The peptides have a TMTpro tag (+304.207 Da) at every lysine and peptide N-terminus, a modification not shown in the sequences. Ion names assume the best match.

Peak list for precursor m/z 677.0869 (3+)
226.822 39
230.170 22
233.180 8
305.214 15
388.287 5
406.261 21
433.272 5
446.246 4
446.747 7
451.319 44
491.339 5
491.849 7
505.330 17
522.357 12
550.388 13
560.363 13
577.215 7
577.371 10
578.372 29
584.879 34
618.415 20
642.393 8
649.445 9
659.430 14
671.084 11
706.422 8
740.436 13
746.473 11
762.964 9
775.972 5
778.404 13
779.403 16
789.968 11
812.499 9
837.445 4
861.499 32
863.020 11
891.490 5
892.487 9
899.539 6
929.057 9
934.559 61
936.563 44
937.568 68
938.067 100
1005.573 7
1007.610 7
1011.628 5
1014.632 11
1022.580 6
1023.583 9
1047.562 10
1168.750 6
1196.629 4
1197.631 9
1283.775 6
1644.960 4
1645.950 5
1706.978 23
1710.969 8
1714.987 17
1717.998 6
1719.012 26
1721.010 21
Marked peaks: y(1) 451.319, y(2) 550.388, y(3) 2+ 491.849, y(5) 1168.750, y(5) 2+ 584.879, y(6) 1283.775, y(6) 2+ 642.393, y(7) 2+ 706.422, y(8) 2+ 762.964, y(9) 2+ 812.499, b(1) 406.261, b(2) 505.330, b(3) 618.415, b(4) 746.473, b(5) 861.499, b(7) 1047.562, b(8) 2+ 740.436, b(9) 2+ 789.968, p-H2O 3+ 671.084, whole tag 305.214
Leading candidate: TVLQDGEKVK (firm, 99%)
Modified residues: only the fixed ones
Formula: C72[13C]21H160N16[15N]6O26
Precursor error: -0.6 ppm
Bond coverage: 8 of 9
Protein match: Integration host factor subunit alpha (ihfA, Q6MMJ0)
Location: 34-43
Order taken from the database: G6-E7

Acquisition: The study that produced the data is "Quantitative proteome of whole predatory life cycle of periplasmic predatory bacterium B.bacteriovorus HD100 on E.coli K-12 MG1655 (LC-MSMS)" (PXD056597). Sampled organism(s): Bdellovibrio bacteriovorus HD100. Sample conditions: strain: HD100 and K-12 MG1655; material: cell pellet; genotype: wild type; medium: Ca/HEPES buffer. Proteins were subjected to digestion with trypsin. For these measurements the instrument was Orbitrap Fusion Lumos.